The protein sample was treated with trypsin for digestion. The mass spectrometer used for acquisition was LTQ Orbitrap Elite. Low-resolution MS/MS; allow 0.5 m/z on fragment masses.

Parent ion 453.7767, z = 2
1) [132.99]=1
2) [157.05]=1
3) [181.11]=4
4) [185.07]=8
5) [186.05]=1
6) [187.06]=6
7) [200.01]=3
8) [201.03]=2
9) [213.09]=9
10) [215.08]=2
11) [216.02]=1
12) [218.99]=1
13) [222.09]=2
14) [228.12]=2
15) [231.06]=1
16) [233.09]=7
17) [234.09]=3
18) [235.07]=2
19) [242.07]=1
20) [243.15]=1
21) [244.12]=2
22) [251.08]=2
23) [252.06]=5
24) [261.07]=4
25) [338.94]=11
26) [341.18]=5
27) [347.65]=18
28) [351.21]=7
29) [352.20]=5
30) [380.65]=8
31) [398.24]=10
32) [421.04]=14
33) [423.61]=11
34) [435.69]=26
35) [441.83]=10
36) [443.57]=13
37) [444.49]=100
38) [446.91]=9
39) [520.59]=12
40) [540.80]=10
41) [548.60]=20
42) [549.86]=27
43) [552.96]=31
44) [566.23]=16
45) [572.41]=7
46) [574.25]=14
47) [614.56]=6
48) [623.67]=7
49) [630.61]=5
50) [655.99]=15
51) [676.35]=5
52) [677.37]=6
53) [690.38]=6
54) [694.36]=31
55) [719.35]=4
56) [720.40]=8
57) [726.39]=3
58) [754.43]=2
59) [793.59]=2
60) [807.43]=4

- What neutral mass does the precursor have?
  It comes to 905.539 Da, via (m/z − 1.00728) × 2.

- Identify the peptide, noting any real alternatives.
  * LVQSQVAR[+6.0201] (confident)

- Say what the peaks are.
  181.11 -> y(1); 185.07 -> a(2); 213.09 -> b(2); 252.06 -> y(2); 341.18 -> b(3); 347.65 -> y(6)++; 351.21 -> y(3); 444.49 -> p-H2O++; 566.23 -> y(5); 676.35 -> y(6)-H2O; 677.37 -> y(6)-NH3; 694.36 -> y(6); 726.39 -> b(7)

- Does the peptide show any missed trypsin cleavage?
  No site was missed.

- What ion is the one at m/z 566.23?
  That's y(5) at m/z 566.23, in other words the last 5 residues (SQVAR), charge 1+.

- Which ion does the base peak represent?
  m/z 444.49, ion p-H2O++, the whole peptide after loss of water.

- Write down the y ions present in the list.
  y1, y2, y3, y5 and y6.